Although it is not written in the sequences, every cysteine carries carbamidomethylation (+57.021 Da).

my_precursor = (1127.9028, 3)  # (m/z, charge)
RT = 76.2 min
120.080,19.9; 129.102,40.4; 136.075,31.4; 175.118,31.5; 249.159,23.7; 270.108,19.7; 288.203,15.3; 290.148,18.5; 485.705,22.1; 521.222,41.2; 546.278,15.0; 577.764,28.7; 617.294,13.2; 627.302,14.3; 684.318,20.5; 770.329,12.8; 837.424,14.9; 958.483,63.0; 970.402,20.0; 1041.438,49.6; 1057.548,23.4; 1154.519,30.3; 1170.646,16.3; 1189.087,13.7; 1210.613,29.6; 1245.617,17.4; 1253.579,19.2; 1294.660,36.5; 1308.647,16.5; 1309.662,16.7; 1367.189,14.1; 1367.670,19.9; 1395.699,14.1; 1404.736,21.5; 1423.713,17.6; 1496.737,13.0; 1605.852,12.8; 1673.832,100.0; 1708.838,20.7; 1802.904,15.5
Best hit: SGSGHCALEAALVNVLEPGDSFLVGANGIWGQR
Match confidence: 90%
Alternative assignments: none close
Chemical formula: C147H229N43O47S
Mass error: +8.7 ppm
Intensity explained: 64%
Protein: Alanine--glyoxylate aminotransferase (AGXT, P21549)
Residues: 79-111
Taxon: Homo sapiens
Order not shown by the fragments: S1-L8, E9-A10, V15-L16, P18-D20, S21-F22, G25-I29, W30-Q32
Fragment ions: 175.12 is y1, 546.28 is y4, 958.48 is y9, 1057.55 is y10, 1170.65 is y11, 1404.74 is y13, 1673.83 is y16, 837.42 is y16(2+), 1802.90 is y17, 770.33 is b8, 970.40 is b10, 485.71 is b10(2+), 1041.44 is b11, 521.22 is b11(2+), 1154.52 is b12, 577.76 is b12(2+), 1253.58 is b13, 627.30 is b13(2+), 684.32 is b14(2+), 1708.84 is b17, 270.11 is int. PGD, 617.29 is int. PGDSFL, 120.08 is imm F

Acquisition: The sample comes from Homo sapiens. Conditions of this sample: clinical group: histologically normal; time: fetal; material: liver; extract: basic reversed-phase peptide fractionation; method: basic reversed-phase fractionation, LTQ Orbitrap Elite; fraction: 02. The fragments were produced by HCD.